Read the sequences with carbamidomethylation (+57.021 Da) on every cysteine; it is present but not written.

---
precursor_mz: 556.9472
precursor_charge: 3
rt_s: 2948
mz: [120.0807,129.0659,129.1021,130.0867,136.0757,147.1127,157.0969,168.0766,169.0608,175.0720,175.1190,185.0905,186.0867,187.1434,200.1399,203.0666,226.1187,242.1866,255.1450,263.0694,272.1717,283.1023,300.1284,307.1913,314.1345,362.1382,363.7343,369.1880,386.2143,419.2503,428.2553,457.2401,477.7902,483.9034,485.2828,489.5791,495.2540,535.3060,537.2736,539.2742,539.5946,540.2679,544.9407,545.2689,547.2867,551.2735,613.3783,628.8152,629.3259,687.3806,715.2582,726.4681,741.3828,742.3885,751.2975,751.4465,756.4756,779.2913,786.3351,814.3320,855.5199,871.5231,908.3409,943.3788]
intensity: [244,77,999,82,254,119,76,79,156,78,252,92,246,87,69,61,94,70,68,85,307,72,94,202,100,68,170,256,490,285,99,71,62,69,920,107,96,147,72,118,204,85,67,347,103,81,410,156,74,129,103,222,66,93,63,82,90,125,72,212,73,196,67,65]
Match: GQNIYDVELKVNPR, carrying an aluminium ion in place of three protons (+23.958 Da) at an undetermined site
Assignment confidence: 0.90
Other candidates: none close
Measured neutral mass: 1667.820 Da
Annotated peaks:
  175.1190 y1
  272.1717 y2
  386.2143 y3
  485.2828 y4
  613.3783 y5
  307.1913 y5^2+
  726.4681 y6
  363.7343 y6^2+
  428.2553 y7^2+
  477.7902 y8^2+
  547.2867 y9^2+
  628.8152 y10^2+
  457.2401 y11^3+
  495.2540 y12^3+
  186.0867 b2
  300.1284 b3
  715.2582 b6
  814.3320 b7
  943.3788 b8
  255.1450 y2-17
  369.1880 y3-17
  419.2503 y7-18^2+
  168.0766 b2-18
  169.0608 b2-17
  283.1023 b3-17
  786.3351 a7
  551.2735 parent-17^3+
  242.1866 int LK
  136.0757 imm. Y

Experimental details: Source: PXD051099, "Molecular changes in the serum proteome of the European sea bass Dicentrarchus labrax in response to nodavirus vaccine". The biological source of the sample is Dicentrarchus labrax. Experimental condition: material: blood serum. Digestion of the proteins employed trypsin. The instrument in this experiment was Orbitrap Exploris 480.